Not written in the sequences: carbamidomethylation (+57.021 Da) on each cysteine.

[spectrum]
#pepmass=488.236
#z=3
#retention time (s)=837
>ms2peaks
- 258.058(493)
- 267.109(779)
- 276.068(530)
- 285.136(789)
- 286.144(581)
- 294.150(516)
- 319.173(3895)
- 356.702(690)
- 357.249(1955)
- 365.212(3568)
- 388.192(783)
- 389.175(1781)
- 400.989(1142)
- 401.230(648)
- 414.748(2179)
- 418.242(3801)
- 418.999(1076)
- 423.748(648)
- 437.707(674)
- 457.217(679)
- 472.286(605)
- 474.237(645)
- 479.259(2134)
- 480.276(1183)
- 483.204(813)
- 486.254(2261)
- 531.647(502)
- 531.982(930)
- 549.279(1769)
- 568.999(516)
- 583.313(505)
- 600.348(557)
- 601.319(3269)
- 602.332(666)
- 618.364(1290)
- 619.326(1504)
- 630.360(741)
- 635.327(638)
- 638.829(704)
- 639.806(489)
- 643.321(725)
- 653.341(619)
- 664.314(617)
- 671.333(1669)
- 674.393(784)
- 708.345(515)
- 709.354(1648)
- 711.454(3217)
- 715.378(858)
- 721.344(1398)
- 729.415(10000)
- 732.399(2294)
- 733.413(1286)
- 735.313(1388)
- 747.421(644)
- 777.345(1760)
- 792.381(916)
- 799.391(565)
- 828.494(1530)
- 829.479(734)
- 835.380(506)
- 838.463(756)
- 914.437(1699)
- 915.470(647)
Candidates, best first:
- GEGAKEVAGDMVSGR, probability 0.99
Theoretical neutral mass: 1461.6882 Da
Share of listed intensity explained: 21%
Cleavages seen: 7 of 14
Neutral mass: 1461.686 Da
Order not shown by the fragments: G1-E2, G3-V7, S13-R15
Labelled peaks: 319.173 [y3]; 418.242 [y4]; 549.279 [y5]; 914.437 [b10]; 671.333 [b7]; 721.344 [y7]; 792.381 [y8]; 638.829 [y13^2]; 437.707 [y9-NH3^2]; 653.341 [b7-H2O]; 664.314 [y6]; 799.391 [b9]

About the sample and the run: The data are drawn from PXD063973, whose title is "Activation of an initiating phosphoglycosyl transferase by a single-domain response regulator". Organism: Myxococcus xanthus DK 1622. Sample details: strain: DK1622 background; material: cells. Peptides were produced with trypsin as the protease. Mass spectrometer Orbitrap Exploris 480, fragmentation HCD.